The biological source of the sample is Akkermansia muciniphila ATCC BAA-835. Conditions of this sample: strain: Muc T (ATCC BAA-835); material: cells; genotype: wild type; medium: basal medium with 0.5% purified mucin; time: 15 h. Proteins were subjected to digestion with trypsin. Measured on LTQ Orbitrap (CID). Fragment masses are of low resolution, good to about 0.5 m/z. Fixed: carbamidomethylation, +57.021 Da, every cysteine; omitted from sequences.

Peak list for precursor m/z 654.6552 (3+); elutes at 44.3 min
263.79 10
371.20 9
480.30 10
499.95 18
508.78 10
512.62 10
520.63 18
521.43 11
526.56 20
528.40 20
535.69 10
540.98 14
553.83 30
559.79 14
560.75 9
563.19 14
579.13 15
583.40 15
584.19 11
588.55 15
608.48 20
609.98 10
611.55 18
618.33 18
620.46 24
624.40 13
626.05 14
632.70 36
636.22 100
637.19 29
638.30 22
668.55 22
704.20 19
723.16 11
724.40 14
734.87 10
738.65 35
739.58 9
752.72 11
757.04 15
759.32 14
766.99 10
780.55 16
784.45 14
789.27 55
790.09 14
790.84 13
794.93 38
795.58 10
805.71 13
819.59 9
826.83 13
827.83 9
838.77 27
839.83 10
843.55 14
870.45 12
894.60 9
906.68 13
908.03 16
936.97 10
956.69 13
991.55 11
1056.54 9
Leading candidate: MCGGIPVIVETTAENGWK (confidence 0.60) or another sequence or form (confidence 0.40)
Neutral mass: 1960.944 Da
Peaks accounted for: 624.40 -> y11^2+ | 704.20 -> y6 | 1056.54 -> b10